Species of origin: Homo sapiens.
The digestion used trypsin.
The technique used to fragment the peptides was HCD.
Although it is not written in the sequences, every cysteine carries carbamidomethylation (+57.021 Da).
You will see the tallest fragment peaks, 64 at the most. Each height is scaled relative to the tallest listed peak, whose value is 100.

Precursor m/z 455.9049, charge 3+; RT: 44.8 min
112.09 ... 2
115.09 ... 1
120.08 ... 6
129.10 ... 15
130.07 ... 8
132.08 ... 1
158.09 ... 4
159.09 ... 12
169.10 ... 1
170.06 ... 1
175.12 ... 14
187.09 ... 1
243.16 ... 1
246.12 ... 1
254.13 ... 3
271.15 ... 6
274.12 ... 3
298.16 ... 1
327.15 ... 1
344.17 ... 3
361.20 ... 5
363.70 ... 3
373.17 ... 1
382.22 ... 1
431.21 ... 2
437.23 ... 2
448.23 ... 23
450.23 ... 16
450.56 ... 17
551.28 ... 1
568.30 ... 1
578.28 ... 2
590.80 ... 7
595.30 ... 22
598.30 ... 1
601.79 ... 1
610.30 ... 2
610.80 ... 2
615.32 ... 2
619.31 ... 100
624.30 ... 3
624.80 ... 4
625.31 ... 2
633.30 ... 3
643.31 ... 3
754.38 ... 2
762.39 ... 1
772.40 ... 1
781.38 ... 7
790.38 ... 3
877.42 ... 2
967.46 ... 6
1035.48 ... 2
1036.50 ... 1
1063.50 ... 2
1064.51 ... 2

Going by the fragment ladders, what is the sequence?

Converting the precursor at m/z 455.9049 (3+) to neutral mass gives 1364.693 Da.

Series: y; read from: C-terminus; start: water plus a proton (19.018):
y1 175.12: +156.10 = R
y2 361.20: +186.08 = W
y3 448.23: +87.03 = S
y4 595.30: +147.07 = F
y5 781.38: +186.08 = W
y6 967.46: +186.08 = W
MH+ exceeds the last y ion by 398.24, corresponding to a stretch that the mass alone does not identify

Partial sequence: [gap 398.24]WWFSWR.

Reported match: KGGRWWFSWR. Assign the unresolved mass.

KGGR accounts for the 398.24 gap (calc. 398.239).
Whole peptide: calculated 1364.689 Da, measured 1364.693.

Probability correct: 99%
Peak labels:
| m/z | ion |
|---|---|
| 112.09 | Imm-R-NH3 |
| 120.08 | Imm-F |
| 158.09 | y1-NH3 |
| 159.09 | Imm-W |
| 169.10 | b2-NH3 |
| 175.12 | y1 |
| 246.12 | int(SW-CO) |
| 271.15 | int(GGR) |
| 274.12 | int(SW) |
| 298.16 | y4++ |
| 344.17 | y2-NH3 |
| 361.20 | y2 |
| 373.17 | int(WW) |
| 382.22 | b4-NH3 |
| 431.21 | y3-NH3 |
| 448.23 | y3 |
| 450.23 | prec-NH3+++ |
| 450.56 | prec-NH3+++ isotope |
| 568.30 | b5-NH3 |
| 578.28 | y4-NH3 |
| 590.80 | y8++ |
| 595.30 | y4 |
| 610.30 | y9-H2O++ |
| 610.80 | y9-NH3++ |
| 619.31 | y9++ |
| 754.38 | b6-NH3 |
| 781.38 | y5 |
| 967.46 | y6 |